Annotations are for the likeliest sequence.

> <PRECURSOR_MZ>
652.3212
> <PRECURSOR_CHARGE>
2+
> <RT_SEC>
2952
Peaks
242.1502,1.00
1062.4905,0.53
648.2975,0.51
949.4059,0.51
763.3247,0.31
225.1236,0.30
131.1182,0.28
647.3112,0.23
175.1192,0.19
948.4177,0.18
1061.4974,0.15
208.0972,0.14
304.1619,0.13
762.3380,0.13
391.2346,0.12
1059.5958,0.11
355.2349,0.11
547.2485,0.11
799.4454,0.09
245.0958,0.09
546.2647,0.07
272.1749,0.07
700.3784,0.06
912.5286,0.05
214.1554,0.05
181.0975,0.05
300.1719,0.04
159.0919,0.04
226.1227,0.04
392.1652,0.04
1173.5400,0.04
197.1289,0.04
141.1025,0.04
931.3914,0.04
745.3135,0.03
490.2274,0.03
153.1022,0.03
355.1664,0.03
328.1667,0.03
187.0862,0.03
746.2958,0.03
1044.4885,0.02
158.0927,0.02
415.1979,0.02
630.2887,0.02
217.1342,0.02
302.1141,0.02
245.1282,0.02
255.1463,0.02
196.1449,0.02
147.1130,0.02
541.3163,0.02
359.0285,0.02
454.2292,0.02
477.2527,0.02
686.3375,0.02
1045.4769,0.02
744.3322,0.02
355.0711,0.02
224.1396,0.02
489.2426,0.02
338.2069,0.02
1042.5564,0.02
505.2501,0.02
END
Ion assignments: y1-NH3 at 158.0927, imm W at 159.0919, y1 at 175.1192, a2 at 214.1554, b2-H2O at 224.1396, b2-NH3 at 225.1236, b2 at 242.1502, internal-IW-CO at 272.1749, internal-IW at 300.1719, internal-WD at 302.1141, y2 at 304.1619, b3-NH3 at 338.2069, b3 at 355.2349, y3-H2O at 415.1979, y4 at 490.2274, b4 at 541.3163, y5 at 547.2485, y6-H2O at 630.2887, y6 at 648.2975, y7-H2O at 745.3135, y7-NH3 at 746.2958, y7 at 763.3247, y8-H2O at 931.3914, y8 at 949.4059, y9-H2O at 1044.4885, y9 at 1062.4905
Leading candidate: LQIWDTGGQ(+0.98)ER (prob. 0.99)
Formula: C56H86N16O20
Calculated mass: 1302.6204 Da
Explained intensity: 64%
Bond coverage: 8 of 10
Protein: Ras-related protein Rab-7b (RAB7B, Q96AH8)
Location: 59-69
Protein's organism: Homo sapiens
Neutral mass: 1302.628 Da

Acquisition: organism=Homo sapiens. Proteins were proteolysed with trypsin. Fragmentation: HCD.